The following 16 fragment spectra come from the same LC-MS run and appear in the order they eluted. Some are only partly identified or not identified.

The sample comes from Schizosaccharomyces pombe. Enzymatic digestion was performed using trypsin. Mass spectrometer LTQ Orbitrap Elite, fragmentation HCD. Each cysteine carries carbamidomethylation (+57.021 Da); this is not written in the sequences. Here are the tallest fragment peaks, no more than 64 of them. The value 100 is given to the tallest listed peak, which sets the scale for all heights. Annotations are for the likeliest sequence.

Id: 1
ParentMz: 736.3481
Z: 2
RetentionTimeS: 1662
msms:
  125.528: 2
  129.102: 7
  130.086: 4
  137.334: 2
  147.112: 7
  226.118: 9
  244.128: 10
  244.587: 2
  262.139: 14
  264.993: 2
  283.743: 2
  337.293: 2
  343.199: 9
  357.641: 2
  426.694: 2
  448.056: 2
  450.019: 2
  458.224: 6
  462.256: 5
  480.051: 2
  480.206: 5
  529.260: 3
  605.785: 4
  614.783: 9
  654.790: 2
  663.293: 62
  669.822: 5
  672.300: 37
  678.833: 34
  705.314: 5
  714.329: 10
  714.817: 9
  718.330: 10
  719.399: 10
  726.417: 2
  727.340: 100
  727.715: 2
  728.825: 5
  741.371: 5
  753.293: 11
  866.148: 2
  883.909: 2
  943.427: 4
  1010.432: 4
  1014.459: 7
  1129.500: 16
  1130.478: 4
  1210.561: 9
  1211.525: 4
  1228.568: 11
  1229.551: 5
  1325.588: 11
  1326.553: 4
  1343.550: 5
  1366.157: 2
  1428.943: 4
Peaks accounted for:
y1 +K 147.112
y2 +D 262.139
y4 +TV 462.256
y6 +KE 719.399
y8 +SD[+21.9819] 943.427
y9 +A 1014.459
y10 +D 1129.500
y11 +V 1228.568
y11^2+ 614.783
y12^2+ +K 678.833
b2 +DK 244.128
b3 +V 343.199
b4 +D 458.224
b5 +A 529.260
b7 +SD[+21.9819] 753.293
b9 +KE 1010.432
b11 +TV 1210.561
b11^2+ 605.785
b12 +D 1325.588
b12^2+ 663.293
y1-H2O 129.102
y1-NH3 130.086
y11-NH3 1211.525
y12-H2O^2+ 669.822
b2-H2O 226.118
b12-NH3^2+ 654.790
precursor-H2O^2+ 727.340
Sequences that fit:
* DKVDASDKETVDK and a sodium ion in place of a proton (+21.982 Da), position not fixed by the fragments (prob. 90%)
Source protein: Probable heat shock protein ssa2 (ssa2, O59855)
Position in protein: 558-570

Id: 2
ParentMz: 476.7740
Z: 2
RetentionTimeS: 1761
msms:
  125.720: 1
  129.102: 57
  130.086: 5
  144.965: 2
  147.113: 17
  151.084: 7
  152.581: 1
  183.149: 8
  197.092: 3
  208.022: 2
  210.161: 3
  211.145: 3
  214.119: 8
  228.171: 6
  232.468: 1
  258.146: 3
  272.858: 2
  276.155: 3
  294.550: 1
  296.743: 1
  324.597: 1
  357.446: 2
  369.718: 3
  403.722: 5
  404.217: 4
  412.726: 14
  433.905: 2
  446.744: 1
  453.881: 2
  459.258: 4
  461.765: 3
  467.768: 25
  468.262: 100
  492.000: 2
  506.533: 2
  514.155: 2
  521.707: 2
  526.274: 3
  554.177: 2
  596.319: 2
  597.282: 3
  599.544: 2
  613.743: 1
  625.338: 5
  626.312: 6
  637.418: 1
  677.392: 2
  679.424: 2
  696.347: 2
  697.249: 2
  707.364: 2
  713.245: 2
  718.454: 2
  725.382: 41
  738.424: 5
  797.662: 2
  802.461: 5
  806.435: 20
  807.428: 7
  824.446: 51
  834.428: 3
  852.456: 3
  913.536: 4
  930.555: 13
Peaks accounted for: -
Sequences that fit: none found

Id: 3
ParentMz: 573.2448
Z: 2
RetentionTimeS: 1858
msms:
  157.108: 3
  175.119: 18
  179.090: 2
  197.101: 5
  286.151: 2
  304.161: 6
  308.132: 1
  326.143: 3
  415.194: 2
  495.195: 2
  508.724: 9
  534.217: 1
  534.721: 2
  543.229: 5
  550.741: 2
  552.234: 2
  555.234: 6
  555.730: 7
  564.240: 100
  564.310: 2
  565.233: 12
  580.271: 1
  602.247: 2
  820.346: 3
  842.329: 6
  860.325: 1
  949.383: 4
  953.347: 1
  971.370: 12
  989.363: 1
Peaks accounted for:
y1 +R 175.119
y2 +E 304.161
y4 +FE 580.271
y7^2+ +REE[+21.9819] 508.724
b2 +ER 286.151
b3 +E 415.194
b6 +E[+21.9819]FE 842.329
b7 +E 971.370
y1-H2O 157.108
precursor-H2O^2+ 564.240
Sequences that fit:
* EREEFEER with a sodium ion in place of a proton (+21.982 Da); the site is not settled (prob. 90%)
Source protein: Pre-mRNA-splicing factor ATP-dependent RNA helicase-like protein cdc28 (cdc28, Q10752)
Position in protein: 183-190

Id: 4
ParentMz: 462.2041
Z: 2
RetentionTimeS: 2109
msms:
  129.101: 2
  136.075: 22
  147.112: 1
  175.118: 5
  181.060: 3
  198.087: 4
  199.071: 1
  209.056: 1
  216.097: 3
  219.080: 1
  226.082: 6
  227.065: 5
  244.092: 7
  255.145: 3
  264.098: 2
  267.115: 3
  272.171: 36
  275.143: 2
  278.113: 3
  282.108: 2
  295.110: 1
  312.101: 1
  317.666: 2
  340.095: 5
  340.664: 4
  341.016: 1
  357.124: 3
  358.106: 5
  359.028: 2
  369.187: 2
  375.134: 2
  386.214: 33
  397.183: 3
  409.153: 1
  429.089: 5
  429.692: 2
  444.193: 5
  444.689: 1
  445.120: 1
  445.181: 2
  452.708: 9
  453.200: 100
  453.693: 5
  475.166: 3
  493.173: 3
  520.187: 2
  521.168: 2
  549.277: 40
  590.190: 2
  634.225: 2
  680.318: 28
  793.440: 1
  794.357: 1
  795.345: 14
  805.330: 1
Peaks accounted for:
y1 +R 175.118
y2 +P 272.171
y3 +N 386.214
y4 +Y 549.277
y4^2+ 275.143
y5 +M 680.318
y5^2+ 340.664
y6 +N[+0.9840] 795.345
b2 +QN[+0.9840] 244.092
b3 +M 375.134
y2-NH3 255.145
y3-NH3 369.187
b2-H2O 226.082
b2-NH3 227.065
b3-H2O 357.124
b3-NH3 358.106
b4-H2O 520.187
b4-NH3 521.168
b5-H2O 634.225
a2 216.097
precursor-H2O^2+ 453.200
precursor-NH3^2+ 453.693
internal MY-CO 267.115
internal YN 278.113
internal MY 295.110
internal MYN 409.153
Y immonium 136.075
Sequences that fit:
* QN[+0.9840]MYNPR (prob. 90%)
* Q[+0.9840]NMYNPR (prob. 10%)
Localization is not certain.
Theoretical neutral mass: 922.3967 Da
Source protein: Pre-mRNA-splicing factor ATP-dependent RNA helicase-like protein cdc28 (cdc28, Q10752)
Position in protein: 716-722

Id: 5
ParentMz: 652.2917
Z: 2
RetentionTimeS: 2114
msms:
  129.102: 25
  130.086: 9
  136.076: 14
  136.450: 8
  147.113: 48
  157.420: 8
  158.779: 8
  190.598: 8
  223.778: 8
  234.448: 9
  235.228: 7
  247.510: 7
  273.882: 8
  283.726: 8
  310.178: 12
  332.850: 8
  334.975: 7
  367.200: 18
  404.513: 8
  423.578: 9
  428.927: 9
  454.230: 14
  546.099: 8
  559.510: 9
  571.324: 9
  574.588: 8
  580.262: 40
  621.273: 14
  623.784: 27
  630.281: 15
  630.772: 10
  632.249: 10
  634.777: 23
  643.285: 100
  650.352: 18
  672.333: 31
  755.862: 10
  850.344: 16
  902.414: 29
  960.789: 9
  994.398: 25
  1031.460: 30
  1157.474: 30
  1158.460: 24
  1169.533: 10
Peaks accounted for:
y1 +K 147.113
y2 +Y 310.178
y3 +G 367.200
y4 +S 454.230
y6 +PV 650.352
y8 +TE[+21.9819] 902.414
y9 +E 1031.460
y10^2+ +Q 580.262
y11^2+ +S 623.784
b8 850.344
b10 +SG 994.398
b11 +Y 1157.474
y1-H2O 129.102
y1-NH3 130.086
precursor-H2O^2+ 643.285
Y immonium 136.076
Sequences that fit:
* GSQETEPVSGYK + a sodium ion in place of a proton (+21.982 Da) (site open) (prob. 90%)
Source protein: Pre-mRNA-splicing factor cwf11 (cwf11, O94508)
Position in protein: 1096-1107

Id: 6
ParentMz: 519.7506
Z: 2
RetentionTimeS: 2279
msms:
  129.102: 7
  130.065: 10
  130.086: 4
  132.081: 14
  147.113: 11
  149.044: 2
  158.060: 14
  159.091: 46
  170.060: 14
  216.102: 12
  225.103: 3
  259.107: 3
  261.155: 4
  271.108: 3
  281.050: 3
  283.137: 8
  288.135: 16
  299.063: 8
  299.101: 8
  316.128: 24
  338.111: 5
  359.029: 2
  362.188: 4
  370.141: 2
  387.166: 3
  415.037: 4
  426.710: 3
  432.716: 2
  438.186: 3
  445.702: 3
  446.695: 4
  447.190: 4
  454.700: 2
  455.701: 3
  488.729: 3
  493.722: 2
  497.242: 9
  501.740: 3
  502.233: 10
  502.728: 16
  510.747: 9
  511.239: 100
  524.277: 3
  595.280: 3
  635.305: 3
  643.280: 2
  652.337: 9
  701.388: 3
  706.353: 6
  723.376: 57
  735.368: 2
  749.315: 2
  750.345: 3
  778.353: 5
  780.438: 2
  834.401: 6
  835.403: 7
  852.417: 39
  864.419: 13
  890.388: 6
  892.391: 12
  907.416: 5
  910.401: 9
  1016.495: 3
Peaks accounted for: -
Sequences that fit: no reliable match

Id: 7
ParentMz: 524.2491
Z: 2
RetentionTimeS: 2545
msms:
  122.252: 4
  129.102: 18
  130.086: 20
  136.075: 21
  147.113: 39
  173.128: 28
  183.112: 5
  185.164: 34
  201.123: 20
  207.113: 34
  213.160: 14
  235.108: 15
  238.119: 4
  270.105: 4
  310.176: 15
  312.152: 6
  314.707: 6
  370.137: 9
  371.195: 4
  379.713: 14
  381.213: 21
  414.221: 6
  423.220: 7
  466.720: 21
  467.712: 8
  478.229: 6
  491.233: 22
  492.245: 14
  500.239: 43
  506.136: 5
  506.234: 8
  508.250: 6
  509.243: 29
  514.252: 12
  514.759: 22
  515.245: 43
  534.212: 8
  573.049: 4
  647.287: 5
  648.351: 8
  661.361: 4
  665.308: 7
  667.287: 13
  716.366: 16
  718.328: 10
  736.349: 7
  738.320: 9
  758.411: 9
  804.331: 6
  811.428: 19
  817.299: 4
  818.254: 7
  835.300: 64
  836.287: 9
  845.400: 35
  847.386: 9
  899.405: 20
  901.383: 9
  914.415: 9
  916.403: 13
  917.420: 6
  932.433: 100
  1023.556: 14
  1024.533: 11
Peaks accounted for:
y1 +K 147.113
y2 +Y 310.176
y3 +A 381.213
y4 +E[+23.9581] 534.212
y5 +I 647.287
y6 +A 718.328
y7 +E 847.386
y8^2+ +S 467.712
b2 +IS 201.123
b6 667.287
b7 +A 738.320
b8 +Y 901.383
y1-H2O 129.102
y1-NH3 130.086
y8-H2O 916.403
b2-H2O 183.112
b3-H2O 312.152
a2 173.128
precursor-H2O^2+ 515.245
Y immonium 136.075
Sequences that fit:
* ISEAIEAYK and an aluminium ion in place of three protons (+23.958 Da), position not fixed by the fragments (prob. 90%)
Source protein: Elongator complex protein 1 (elp1, O59704)
Position in protein: 959-967

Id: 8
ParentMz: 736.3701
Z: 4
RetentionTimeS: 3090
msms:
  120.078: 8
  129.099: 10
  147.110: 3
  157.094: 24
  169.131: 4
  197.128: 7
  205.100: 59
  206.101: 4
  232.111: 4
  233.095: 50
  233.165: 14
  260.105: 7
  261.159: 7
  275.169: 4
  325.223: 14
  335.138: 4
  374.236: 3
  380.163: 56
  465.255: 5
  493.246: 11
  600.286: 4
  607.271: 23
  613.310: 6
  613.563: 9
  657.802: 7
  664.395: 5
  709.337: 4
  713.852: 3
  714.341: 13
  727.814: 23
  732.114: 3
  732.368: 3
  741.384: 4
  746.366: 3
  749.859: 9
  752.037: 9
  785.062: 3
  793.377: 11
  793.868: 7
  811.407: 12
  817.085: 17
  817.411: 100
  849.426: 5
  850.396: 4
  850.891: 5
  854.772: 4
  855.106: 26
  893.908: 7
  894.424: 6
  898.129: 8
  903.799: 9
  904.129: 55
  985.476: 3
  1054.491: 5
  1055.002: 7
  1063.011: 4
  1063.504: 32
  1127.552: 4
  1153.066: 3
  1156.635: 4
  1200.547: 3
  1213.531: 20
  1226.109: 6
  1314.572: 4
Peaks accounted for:
y1 +K 147.110
y2 +Q 275.169
y3 +V 374.236
y6 +HTE 741.384
y10^2+ 600.286
y11 +N[+0.9840] 1314.572
y11^2+ 657.802
y12^2+ +L 714.341
y13^2+ +A 749.859
y14^2+ +S 793.377
y15^2+ +N 850.396
y16^2+ +S 893.908
y19^2+ +PLE 1063.504
y19^3+ 709.337
y20^2+ +K 1127.552
y20^3+ 752.037
y21^3+ +V 785.062
y22^3+ +P 817.411
y23^3+ +L 855.106
y24^3+ +F 904.129
b2 +TM 233.095
b3 +F 380.163
b4 +L 493.246
b10 1156.635
y19-H2O^2+ 1054.491
y19-NH3^2+ 1055.002
a2 205.100
a4 465.255
precursor-NH3^4+ 732.114
internal PV 197.128
internal FL-CO 233.165
internal FL 261.159
internal PVK 325.223
F immonium 120.078
precursor-NH3^4+ isotope 732.368
y15^2+ isotope 850.891
Sequences that fit:
* TMFLPVKPLESNSALN[+0.9840]SQNEHTEVQK (prob. 35%)
* TMFLPVKPLESNSALNSQ[+0.9840]NEHTEVQK (prob. 30%)
* TMFLPVKPLESNSALNSQN[+0.9840]EHTEVQK (prob. 30%)
Localization is not certain.
Source protein: Pre-mRNA-splicing factor cwf28 (cwf28, O43031)
Position in protein: 248-273

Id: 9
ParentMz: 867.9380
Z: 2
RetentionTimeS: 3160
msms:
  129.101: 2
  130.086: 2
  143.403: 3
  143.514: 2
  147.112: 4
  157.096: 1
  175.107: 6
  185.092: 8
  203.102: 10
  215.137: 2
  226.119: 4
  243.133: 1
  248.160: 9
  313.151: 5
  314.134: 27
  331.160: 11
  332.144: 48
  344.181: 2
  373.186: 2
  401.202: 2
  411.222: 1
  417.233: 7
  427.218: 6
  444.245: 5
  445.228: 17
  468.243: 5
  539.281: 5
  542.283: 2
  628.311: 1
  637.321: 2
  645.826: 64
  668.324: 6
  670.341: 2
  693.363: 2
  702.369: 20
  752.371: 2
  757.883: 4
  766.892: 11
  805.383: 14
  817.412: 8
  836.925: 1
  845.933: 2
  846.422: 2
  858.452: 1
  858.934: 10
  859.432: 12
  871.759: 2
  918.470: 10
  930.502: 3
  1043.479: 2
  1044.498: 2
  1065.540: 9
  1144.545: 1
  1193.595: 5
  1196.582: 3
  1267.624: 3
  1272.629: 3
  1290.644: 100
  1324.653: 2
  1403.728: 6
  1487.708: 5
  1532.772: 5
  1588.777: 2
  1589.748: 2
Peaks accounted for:
y1 +K 147.112
y2 +T 248.160
y3 +Y 411.222
y4 +G 468.243
y5 +A 539.281
y6 +E 668.324
y7 +H 805.383
y8 +L 918.470
y9 +F 1065.540
y10 +Q 1193.595
y11 +P 1290.644
y11^2+ 645.826
y12 +L 1403.728
y12^2+ 702.369
y13 +Q[+0.9840] 1532.772
y13^2+ 766.892
b2 +TT 203.102
b3 +Q[+0.9840] 332.144
b4 +L 445.228
b5 +P 542.283
b6 +Q 670.341
b7 +F 817.412
b10 +LHE 1196.582
b11 +A 1267.624
b12 +G 1324.653
b13 +Y 1487.708
b14 +T 1588.777
y1-H2O 129.101
y1-NH3 130.086
y11-H2O 1272.629
y12-H2O^2+ 693.363
y13-H2O^2+ 757.883
b2-H2O 185.092
b3-H2O 314.134
b4-H2O 427.218
a2 175.107
a4 417.233
precursor-H2O^2+ 858.934
precursor-NH3^2+ 859.432
internal Q[+0.9840]L-CO 215.137
internal PQ 226.119
internal Q[+0.9840]L 243.133
internal TQ[+0.9840]L 344.181
internal PQF 373.186
internal PQFLHE 752.371
Sequences that fit:
* TTQ[+0.9840]LPQFLHEAGYTK (prob. 99%)
Theoretical neutral mass: 1733.8625 Da
Source protein: Pre-mRNA-splicing factor ATP-dependent RNA helicase-like protein cdc28 (cdc28, Q10752)
Position in protein: 448-462

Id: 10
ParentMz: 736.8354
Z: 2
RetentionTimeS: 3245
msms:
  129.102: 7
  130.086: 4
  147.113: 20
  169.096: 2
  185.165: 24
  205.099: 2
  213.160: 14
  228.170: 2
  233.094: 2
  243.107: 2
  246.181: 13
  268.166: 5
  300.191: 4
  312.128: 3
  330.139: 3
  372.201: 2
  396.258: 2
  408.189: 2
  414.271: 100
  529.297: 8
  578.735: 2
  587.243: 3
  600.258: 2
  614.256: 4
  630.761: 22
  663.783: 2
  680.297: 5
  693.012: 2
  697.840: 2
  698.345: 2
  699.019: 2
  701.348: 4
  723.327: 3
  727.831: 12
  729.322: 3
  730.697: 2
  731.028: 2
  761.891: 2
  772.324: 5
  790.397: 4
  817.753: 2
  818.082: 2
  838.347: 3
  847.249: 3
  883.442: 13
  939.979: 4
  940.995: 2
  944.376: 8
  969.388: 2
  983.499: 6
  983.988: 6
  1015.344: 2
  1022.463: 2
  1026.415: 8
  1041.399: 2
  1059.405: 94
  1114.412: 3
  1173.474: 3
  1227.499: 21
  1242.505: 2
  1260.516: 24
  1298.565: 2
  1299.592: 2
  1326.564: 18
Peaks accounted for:
y1 +K 147.113
y2 +V 246.181
y4 +PA 414.271
y5 +D 529.297
y7 +GD 701.348
y8 +D[+21.9819] 838.347
y9 +M 969.388
y10 +G 1026.415
y11 +F 1173.474
y11^2+ 587.243
y12 +S 1260.516
y12^2+ 630.761
y13^2+ +V 680.297
b2 +LV 213.160
b3 +S 300.191
b7 772.324
b9 +GD 944.376
b10 +D 1059.405
b12 +PA 1227.499
b13 +V 1326.564
y1-H2O 129.102
y1-NH3 130.086
y2-H2O 228.170
y4-H2O 396.258
y11-NH3^2+ 578.735
y12-H2O 1242.505
b10-H2O 1041.399
a2 185.165
a13 1298.565
precursor-H2O^2+ 727.831
internal PA 169.096
internal FG 205.099
internal PAV 268.166
Sequences that fit:
* LVSFGMDGDDPAVK plus a sodium ion in place of a proton (+21.982 Da), site not determined (prob. 90%)
Source protein: Pre-mRNA-splicing factor ATP-dependent RNA helicase-like protein cdc28 (cdc28, Q10752)
Position in protein: 43-56

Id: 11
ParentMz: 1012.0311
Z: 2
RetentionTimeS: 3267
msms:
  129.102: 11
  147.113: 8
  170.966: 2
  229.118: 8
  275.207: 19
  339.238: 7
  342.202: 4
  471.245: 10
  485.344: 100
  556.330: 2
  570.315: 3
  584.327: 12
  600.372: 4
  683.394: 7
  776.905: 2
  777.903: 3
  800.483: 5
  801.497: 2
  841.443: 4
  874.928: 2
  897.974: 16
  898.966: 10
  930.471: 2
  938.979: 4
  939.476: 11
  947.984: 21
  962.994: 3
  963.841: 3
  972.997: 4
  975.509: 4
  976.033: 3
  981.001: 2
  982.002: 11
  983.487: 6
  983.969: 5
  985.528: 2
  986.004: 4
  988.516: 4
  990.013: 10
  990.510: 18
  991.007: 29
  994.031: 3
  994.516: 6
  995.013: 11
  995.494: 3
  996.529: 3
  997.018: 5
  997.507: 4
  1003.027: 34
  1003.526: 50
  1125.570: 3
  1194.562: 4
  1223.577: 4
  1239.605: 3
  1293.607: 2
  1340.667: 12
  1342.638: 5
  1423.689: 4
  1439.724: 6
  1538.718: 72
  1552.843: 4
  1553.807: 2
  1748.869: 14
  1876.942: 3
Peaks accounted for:
y1 +K 147.113
y2 +K 275.207
y4 +PI 485.344
y5 +D 600.372
y7 +SL 800.483
y10 +SSE[+21.9819] 1125.570
y11 +N 1239.605
y12 +T 1340.667
y13 +V 1439.724
y14^2+ +L 776.905
y15^2+ +E 841.443
y16^2+ +I 897.974
b2 +VE 229.118
b3 +I 342.202
b4 +E 471.245
b5 +L 584.327
b6 +V 683.394
b9 +TNS 985.528
b11 +SE[+21.9819] 1223.577
b13 +SL 1423.689
b14 +D 1538.718
b16 +PI 1748.869
b17 +K 1876.942
b17^2+ 938.979
y1-H2O 129.102
b17-NH3^2+ 930.471
a5 556.330
precursor-H2O^2+ 1003.027
precursor-NH3^2+ 1003.526
internal PIK 339.238
Sequences that fit:
* VEIELVTNSSESLDPIKK plus a sodium ion in place of a proton (+21.982 Da), site not determined (prob. 90%)
Source protein: Pre-mRNA-splicing factor ATP-dependent RNA helicase-like protein cdc28 (cdc28, Q10752)
Position in protein: 944-961

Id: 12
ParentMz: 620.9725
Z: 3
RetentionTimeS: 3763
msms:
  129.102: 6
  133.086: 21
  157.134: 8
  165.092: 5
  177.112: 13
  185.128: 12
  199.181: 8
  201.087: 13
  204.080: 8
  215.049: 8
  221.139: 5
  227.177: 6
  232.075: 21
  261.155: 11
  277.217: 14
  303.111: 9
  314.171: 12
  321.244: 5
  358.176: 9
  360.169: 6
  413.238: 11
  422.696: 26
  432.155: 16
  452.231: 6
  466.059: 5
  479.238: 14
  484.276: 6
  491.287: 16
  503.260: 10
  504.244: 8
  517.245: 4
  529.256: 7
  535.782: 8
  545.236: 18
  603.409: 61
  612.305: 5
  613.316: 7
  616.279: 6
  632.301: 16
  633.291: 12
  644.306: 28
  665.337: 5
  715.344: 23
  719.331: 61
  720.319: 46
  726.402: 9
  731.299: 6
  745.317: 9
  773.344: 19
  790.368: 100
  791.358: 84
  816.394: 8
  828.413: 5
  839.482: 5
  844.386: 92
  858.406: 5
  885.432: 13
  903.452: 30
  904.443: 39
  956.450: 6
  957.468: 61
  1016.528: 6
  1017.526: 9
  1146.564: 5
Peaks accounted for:
y2 +NK 261.155
y4 +NQ[+0.9840] 504.244
y5 +E 633.291
y6 +S 720.319
y7 +A 791.358
y8 +I 904.443
y9 +L 1017.526
y10 +E 1146.564
b2 +AC 232.075
b3 +A 303.111
b4 +E 432.155
b5 +I 545.236
b6 +V 644.306
b7 +A 715.344
b8 +E 844.386
b9 +L 957.468
y1-H2O 129.102
y7-H2O 773.344
a2 204.080
a5 517.245
a8 816.394
internal IA-CO 157.134
internal IA 185.128
internal LI-CO 199.181
internal AE 201.087
internal LI 227.177
internal AEI 314.171
internal AEIV 413.238
Sequences that fit:
* ACAEIVAELIASENQ[+0.9840]NK (prob. 35%)
* ACAEIVAELIASEN[+0.9840]QNK (prob. 30%)
Localization is not certain.

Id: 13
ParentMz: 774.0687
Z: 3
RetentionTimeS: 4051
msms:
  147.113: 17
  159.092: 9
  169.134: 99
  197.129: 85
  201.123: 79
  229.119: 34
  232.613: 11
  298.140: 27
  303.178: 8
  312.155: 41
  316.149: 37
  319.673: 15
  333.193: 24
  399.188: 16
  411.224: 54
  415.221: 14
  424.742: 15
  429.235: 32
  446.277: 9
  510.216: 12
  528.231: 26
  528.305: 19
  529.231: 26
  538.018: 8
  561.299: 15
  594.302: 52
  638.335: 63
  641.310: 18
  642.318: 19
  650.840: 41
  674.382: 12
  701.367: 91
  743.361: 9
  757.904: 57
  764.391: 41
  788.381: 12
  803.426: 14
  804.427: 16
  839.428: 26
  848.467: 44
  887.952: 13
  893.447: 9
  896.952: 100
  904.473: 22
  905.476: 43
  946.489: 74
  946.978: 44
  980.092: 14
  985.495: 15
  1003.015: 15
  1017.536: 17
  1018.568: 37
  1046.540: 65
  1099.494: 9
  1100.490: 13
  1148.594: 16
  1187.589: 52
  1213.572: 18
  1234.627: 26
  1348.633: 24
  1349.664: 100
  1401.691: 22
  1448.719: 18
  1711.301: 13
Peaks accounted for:
y3 +AGR 303.178
y6 +PHT 638.335
y6^2+ 319.673
y8 +PL 848.467
y8^2+ 424.742
y12 1187.589
y12^2+ 594.302
y13^2+ +I 650.840
y14^2+ +T 701.367
y15^2+ +I 757.904
y16^2+ +Y 839.428
y17^2+ +D 896.952
y18^2+ +V 946.489
y19^2+ +L 1003.015
y20^2+ +S 1046.540
b2 +DI 229.119
b3 +S 316.149
b4 +L 429.235
b5 +V 528.305
y13-NH3^2+ 642.318
y17-H2O^2+ 887.952
b3-H2O 298.140
b4-H2O 411.224
b7-H2O 788.381
a2 201.123
internal SLVD 415.221
Sequences that fit:
* DISLVDYITIGN[-17.0265]GQPLPHTAGR (prob. 45%)
* DISLVDYITIGNGQ[-17.0265]PLPHTAGR (prob. 25%)
Localization is not certain.

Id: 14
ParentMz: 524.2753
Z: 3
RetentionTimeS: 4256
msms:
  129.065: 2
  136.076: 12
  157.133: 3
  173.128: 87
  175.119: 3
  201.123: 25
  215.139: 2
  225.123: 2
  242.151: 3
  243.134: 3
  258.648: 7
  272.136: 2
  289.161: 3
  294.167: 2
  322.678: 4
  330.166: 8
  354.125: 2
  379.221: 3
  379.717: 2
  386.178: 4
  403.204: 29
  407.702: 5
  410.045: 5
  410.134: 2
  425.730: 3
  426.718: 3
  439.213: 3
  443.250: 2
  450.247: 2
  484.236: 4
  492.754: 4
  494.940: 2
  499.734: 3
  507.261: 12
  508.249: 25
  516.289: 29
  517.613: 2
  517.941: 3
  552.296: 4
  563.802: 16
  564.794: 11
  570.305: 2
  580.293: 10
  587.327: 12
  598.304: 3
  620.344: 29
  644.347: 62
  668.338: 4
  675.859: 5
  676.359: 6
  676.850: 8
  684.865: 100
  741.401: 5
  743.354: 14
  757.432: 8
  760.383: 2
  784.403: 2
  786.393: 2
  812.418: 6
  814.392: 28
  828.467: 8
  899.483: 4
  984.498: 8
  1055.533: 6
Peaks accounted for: -
Sequences that fit: no reliable match

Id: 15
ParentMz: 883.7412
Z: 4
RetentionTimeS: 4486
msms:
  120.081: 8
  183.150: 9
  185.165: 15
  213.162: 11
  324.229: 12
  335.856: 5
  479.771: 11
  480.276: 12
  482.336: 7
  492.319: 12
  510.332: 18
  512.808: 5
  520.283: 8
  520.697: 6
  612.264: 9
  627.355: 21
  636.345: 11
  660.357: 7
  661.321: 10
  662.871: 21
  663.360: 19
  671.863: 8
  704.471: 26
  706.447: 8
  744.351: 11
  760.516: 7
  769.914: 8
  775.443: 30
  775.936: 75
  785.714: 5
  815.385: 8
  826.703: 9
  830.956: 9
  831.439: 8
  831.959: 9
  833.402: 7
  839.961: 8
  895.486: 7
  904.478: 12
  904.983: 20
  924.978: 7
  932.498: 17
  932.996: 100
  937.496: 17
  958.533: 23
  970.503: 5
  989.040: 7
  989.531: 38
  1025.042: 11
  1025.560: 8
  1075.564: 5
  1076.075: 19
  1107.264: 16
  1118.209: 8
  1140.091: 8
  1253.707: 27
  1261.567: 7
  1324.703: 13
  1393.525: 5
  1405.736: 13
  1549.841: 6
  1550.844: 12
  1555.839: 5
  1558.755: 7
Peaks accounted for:
y4 520.283
y8 958.533
y8^2+ 479.771
y11 +PVV 1253.707
y11^2+ 627.355
y14 +PQ[+0.9840]A 1550.844
y14^2+ 775.936
y15^2+ +Q 839.961
y16^2+ +E 904.478
y17^2+ +G 932.996
y18^2+ +L 989.531
y19^2+ +A 1025.042
y20^2+ +T 1075.564
y21^2+ +E 1140.091
y26^2+ 1405.736
y26^3+ 937.496
y27^3+ +V 970.503
y31^3+ 1107.264
b2 +VI 213.162
y15-H2O^2+ 830.956
y15-NH3^2+ 831.439
y16-H2O^2+ 895.486
b7-H2O 704.471
a2 185.165
internal IPI 324.229
internal PVSTFE 661.321
F immonium 120.081
y8^2+ isotope 480.276
y16^2+ isotope 904.983
Sequences that fit:
* VIPILSVPVSTFETALGEQPQ[+0.9840]APVVPNVKPFEK (prob. 80%)
* VIPILSVPVSTFETALGEQ[+0.9840]PQAPVVPNVKPFEK (prob. 5%)
Localization is not certain.
Source protein: Elongator complex protein 1 (elp1, O59704)
Position in protein: 1216-1248

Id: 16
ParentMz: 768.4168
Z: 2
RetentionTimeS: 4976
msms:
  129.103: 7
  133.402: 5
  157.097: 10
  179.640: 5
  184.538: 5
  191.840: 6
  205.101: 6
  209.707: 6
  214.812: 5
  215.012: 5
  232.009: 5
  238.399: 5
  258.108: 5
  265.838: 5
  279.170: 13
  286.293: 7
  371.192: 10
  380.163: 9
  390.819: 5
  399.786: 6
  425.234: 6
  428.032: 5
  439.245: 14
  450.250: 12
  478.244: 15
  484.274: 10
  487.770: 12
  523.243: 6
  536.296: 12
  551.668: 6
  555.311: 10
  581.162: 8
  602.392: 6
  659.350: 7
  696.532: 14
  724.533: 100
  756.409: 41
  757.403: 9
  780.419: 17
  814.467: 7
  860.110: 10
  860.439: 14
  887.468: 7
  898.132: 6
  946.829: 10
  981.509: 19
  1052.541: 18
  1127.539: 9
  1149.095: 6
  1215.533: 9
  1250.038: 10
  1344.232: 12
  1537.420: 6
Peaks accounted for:
y2 +LF 279.170
y5 +PPW 659.350
y6 +P 756.409
y9 +PGA 981.509
y10 +A 1052.541
b4 371.192
b5 +I 484.274
b6 +A 555.311
b9 +PGA 780.419
internal PPPW 478.244
Sequences that fit:
* EALGIAPGAPPPWLF (prob. 90%)
Theoretical neutral mass: 1534.8184 Da
Source protein: Pre-mRNA-splicing factor sap145 (sap145, Q9UUI3)
Position in protein: 326-340
Specificity: one end was not made by the enzyme